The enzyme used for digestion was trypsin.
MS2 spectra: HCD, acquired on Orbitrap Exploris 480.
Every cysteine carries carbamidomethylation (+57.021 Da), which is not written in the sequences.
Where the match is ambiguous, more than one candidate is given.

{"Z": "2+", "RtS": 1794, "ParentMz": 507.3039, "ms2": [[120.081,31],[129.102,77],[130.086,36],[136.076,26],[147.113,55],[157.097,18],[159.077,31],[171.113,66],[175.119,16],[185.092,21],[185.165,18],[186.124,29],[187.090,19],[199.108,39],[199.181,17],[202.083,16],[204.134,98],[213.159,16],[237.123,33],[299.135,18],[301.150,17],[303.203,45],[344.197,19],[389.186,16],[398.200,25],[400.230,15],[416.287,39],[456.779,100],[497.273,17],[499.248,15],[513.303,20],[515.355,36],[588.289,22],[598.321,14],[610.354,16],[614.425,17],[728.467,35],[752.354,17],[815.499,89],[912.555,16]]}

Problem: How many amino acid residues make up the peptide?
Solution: 10 residues in total.

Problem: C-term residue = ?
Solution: Lysine (K)

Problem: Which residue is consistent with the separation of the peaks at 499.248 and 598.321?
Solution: Measured gap 99.073 versus residue mass 99.068: a match to valine (V).

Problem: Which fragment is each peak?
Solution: y1 +K 147.113, y2 +G 204.134, y3 +V 303.203, y4 +L 416.287, y5 +V 515.355, y6 +V 614.425, y7 +N 728.467, y8 +S 815.499, y9 +P 912.555, y9++ 456.779, b2 +TP 199.108, b5 +SNV 499.248, b6 +V 598.321, y1-H2O 129.102, y1-NH3 130.086, y2-H2O 186.124, a2 171.113, internal VG 157.097, internal PS 185.092, internal VL-CO 185.165, internal SN 202.083, internal VL 213.159, internal PSN 299.135, internal SNV 301.150, internal PSNV 398.200, internal PSNVV 497.273, internal PSNVVL 610.354

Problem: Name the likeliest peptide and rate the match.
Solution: TPSNVVLVGK - confident

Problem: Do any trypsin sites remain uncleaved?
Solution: None.

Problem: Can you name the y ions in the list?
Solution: y1, y2, y3, y4, y5, y6, y7, y8 and y9.

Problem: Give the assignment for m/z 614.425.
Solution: Assignment for m/z 614.425: y6, i.e. the last 6 residues (VVLVGK), charge 1+.